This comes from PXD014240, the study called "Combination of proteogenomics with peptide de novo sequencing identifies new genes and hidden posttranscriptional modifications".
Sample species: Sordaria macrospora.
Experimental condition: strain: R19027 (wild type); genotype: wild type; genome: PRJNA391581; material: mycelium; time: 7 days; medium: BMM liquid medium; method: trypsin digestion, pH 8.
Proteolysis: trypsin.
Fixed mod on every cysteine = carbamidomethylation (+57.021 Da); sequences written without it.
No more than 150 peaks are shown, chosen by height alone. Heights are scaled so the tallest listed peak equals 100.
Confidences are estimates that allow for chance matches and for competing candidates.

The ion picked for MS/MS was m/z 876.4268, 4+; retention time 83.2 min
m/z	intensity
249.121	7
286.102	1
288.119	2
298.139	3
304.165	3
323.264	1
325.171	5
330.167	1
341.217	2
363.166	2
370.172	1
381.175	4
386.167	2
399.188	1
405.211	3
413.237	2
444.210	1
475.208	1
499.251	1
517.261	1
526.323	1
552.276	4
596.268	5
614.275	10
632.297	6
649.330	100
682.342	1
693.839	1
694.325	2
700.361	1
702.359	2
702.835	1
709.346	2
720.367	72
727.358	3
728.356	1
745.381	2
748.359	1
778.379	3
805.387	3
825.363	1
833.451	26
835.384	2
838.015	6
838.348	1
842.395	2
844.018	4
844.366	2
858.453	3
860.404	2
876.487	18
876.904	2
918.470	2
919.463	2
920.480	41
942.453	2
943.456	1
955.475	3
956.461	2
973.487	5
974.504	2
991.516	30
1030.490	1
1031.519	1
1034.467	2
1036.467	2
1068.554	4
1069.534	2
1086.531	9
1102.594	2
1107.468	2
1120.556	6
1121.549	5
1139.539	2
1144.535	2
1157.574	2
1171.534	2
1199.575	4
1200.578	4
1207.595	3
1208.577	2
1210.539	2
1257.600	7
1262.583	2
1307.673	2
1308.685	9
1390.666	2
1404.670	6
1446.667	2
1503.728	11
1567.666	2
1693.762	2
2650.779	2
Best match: EVSTNTLDLLAIDKYDESSNSSEASLAPFTER
Confidence: 90%
Formula: C149H236N38O59; Error: +4.2 ppm; Backbone bonds with an ion: 15 of 31; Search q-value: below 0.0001; Taxon: Sordaria macrospora; Measured neutral mass: 3501.678 Da; Residues the ladder does not order: E1-T6, L10-S18, S19-S21, E31-R32
Labelled peaks: 288.119 [int(SEA)] | 298.139 [b3-H2O] | 304.165 [y2] | 325.171 [y5++] | 330.167 [int(TLD)] | 399.188 [b4-H2O] | 405.211 [y3] | 413.237 [int(DLLA)] | 444.210 [int(NTLD)] | 552.276 [y4] | 614.275 [b6-H2O] | 632.297 [b6] | 649.330 [y5] | 702.359 [y6-H2O] | 720.367 [y6] | 727.358 [b7-H2O] | 728.356 [b7-H2O isotope] | 745.381 [b7] | 748.359 [y14++] | 833.451 [y7] | 842.395 [b8-H2O] | 860.404 [b8] | 920.480 [y8] | 955.475 [b9-H2O] | 956.461 [b9-NH3] | 973.487 [b9] | 974.504 [y9-NH3] | 991.516 [y9] | 1068.554 [b10-H2O] | 1069.534 [b10-NH3] | 1120.556 [y10] | 1139.539 [b21-H2O++] | 1207.595 [y11] | 1390.666 [y13-H2O] | 1693.762 [y16-H2O]